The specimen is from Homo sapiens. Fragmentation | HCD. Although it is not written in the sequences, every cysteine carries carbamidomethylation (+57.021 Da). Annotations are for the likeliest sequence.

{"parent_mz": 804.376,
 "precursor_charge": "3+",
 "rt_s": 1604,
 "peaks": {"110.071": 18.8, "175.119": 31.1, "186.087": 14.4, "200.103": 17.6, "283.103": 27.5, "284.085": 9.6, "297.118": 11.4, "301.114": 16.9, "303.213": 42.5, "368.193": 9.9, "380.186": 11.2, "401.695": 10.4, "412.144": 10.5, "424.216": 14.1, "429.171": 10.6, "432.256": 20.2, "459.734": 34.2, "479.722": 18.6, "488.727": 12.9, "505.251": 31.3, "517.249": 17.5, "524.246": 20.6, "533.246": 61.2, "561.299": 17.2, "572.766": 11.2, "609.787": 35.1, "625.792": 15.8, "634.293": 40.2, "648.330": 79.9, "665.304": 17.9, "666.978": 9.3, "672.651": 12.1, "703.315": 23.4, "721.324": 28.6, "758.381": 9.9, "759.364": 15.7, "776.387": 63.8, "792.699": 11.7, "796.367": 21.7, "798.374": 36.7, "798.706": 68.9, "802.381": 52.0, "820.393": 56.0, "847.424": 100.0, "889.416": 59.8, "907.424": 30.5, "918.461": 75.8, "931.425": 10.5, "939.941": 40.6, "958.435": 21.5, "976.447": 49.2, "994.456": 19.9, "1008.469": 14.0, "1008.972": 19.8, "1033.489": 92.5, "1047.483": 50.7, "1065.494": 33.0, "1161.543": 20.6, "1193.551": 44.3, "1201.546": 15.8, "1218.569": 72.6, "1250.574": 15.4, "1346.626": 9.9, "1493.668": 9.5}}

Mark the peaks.
175.12: y1 +R, 303.21: y2 +K, 432.26: y3 +E, 561.30: y4 +E, 648.33: y5 +S, 776.39: y6 +Q, 847.42: y7 +A, 424.22: y7++, 918.46: y8 +A, 459.73: y8++, 1033.49: y9 +D, 517.25: y9++, 1161.54: y10 +Q, 1218.57: y11 +G, 609.79: y11++, 1346.63: y12 +Q, 796.37: y15++ +SSA, 889.42: y17++ +SV, 939.94: y18++ +T, 1008.47: y19++ +H, 283.10: b3 +[Gln->pyro-Glu]-QGN, 533.25: b5 +LH, 634.29: b6 +T, 721.32: b7 +S, 820.39: b8 +V, 907.42: b9 +S, 994.46: b10 +S, 1065.49: b11 +A, 1193.55: b12 +Q, 1250.57: b13 +G, 625.79: b13++, 1493.67: b15 +QD, 758.38: y6-H2O, 759.36: y6-NH3, 380.19: y6-NH3++, 572.77: y10-NH3++, 1201.55: y11-NH3, 665.30: y12-NH3++, 931.43: y18-NH3++, 703.32: b7-H2O, 802.38: b8-H2O, 401.70: b8-H2O++, 976.45: b10-H2O, 488.73: b10-H2O++, 1047.48: b11-H2O, 524.25: b11-H2O++, 505.25: a5, 798.37: prec-H2O+++, 798.71: prec-NH3+++, 186.09: int. QG, 200.10: int. AQ, 301.11: int. GQD, 429.17: int. QGQD, 110.07: H immonium, 1008.97: y19++ 13C

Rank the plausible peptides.
[Gln->pyro-Glu]-QGNLHTSVSSAQGQDAAQSEEKR (prob. 99%)

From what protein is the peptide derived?
Cornulin (CRNN, Q9UBG3), residues 457 to 479.

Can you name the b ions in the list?
b3, b5, b6, b7, b8, b9, b10, b11, b12, b13 and b15.

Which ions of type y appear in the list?
y1, y2, y3, y4, y5, y6, y7, y8, y9, y10, y11, y12, y15, y17, y18 and y19.

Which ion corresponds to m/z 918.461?
Assignment for m/z 918.461: y8, i.e. the last 8 residues (AAQSEEKR), charge 1+.